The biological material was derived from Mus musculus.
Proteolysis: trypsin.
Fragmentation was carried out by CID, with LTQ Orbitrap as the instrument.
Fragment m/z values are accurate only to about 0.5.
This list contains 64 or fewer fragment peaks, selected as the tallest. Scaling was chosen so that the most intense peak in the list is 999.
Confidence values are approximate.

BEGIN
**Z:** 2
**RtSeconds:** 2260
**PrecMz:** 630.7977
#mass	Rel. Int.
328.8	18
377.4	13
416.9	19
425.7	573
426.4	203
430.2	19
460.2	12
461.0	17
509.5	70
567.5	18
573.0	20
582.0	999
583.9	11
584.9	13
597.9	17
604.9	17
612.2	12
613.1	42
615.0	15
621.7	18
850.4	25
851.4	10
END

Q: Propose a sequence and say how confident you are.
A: GWS(ph)PPPEVRR
Probability: 99%

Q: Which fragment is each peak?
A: [(425.7, "y7++"), (509.5, "y8++"), (582.0, "prec-H3PO4++"), (850.4, "y7"), (851.4, "y7 13C")]